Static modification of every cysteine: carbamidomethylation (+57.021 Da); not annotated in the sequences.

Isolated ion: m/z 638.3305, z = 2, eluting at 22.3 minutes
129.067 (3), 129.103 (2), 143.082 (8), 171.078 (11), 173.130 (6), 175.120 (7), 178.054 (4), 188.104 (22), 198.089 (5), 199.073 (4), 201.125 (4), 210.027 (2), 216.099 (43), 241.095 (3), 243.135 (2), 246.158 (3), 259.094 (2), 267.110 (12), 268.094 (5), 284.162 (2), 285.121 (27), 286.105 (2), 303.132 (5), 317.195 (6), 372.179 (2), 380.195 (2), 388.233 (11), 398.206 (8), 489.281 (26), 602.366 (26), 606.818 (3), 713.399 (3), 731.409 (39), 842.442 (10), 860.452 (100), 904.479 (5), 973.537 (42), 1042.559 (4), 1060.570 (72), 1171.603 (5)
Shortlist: {"NTSIEELTAAAR": 0.99}
Precursor error: -0.2 ppm
Cleavages seen: 10 of 11
Measured neutral mass: 1274.646 Da
Peaks accounted for:
129.067 3 ?
129.103 2 ?
143.082 8 int(AA)
171.078 11 ?
173.130 6 int(SI-CO)
175.120 7 y1
178.054 4 ?
188.104 22 a2
198.089 5 b2-H2O
199.073 4 b2-NH3
201.125 4 int(SI)
210.027 2 ?
216.099 43 b2
241.095 3 ?
243.135 2 int(IE)
246.158 3 y2
259.094 2 int(EE)
267.110 12 ?
268.094 5 ?
284.162 2 ?
285.121 27 b3-H2O
286.105 2 b3-NH3
303.132 5 b3
317.195 6 y3
372.179 2 int(IEE)
380.195 2 ?
388.233 11 y4
398.206 8 b4-H2O
489.281 26 y5
602.366 26 y6
606.818 3 ?
713.399 3 y7-H2O
731.409 39 y7
842.442 10 y8-H2O
860.452 100 y8
904.479 5 ?
973.537 42 y9
1042.559 4 y10-H2O
1060.570 72 y10
1171.603 5 ?

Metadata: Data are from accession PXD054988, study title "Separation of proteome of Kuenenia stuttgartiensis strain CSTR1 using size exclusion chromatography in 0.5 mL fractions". organism=Candidatus Kuenenia stuttgartensis. Recorded for this sample: run type: fraction series; strain: CSTR1; material: cell extract; extract: size exclusion fraction F18 (0.5 mL); fraction: F18. Proteolysis: trypsin. The mass spectrometer used was Orbitrap Fusion, with HCD as the fragmentation method.